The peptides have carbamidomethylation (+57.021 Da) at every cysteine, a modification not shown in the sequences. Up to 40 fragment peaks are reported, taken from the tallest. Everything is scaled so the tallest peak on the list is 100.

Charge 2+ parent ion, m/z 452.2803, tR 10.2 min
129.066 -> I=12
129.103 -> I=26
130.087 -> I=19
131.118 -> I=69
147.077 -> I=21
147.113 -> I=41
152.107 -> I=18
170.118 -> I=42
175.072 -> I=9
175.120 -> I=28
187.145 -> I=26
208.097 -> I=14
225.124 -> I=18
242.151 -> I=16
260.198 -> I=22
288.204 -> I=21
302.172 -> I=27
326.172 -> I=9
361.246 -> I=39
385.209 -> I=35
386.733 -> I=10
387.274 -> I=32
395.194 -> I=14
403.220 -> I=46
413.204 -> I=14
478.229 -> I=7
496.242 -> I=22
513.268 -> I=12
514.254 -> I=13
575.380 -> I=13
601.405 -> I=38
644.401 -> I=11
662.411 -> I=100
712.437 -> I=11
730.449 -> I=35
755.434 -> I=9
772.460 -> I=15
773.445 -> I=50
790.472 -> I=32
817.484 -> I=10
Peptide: LQSK(+86.04)TIK
Assignment confidence: 90%
PTMs: hydroxyisobutyrylation on K4; Theoretical neutral mass: 902.5437 Da; Error: +2.6 ppm; Matched intensity: 49%; Source protein: ELAV-like protein 1 (Elavl1, P70372); Position in protein: 86-92; Neutral mass: 902.546 Da
Peak labels: {"129.103": "y(1)-H2O", "130.087": "y(1)-NH3", "147.113": "y(1)", "225.124": "b(2)-NH3", "242.151": "b(2)", "260.198": "y(2)", "361.246": "y(3)", "385.209": "internal SK(+86.04)T-H2O", "386.733": "y(6)-H2O²⁺", "403.220": "internal SK(+86.04)T", "575.380": "y(4)", "644.401": "y(5)-H2O", "662.411": "y(5)", "772.460": "y(6)-H2O", "773.445": "y(6)-NH3", "790.472": "y(6)"}

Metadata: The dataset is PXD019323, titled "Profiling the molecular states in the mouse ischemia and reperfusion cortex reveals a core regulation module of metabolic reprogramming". Sample: Mus musculus. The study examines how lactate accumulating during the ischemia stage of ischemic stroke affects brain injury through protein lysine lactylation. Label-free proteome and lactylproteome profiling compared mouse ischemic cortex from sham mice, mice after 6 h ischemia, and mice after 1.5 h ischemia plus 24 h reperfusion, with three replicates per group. Protein digestion was performed with trypsin. Mass spectrometer: Q Exactive Plus. Fragmentation method: HCD.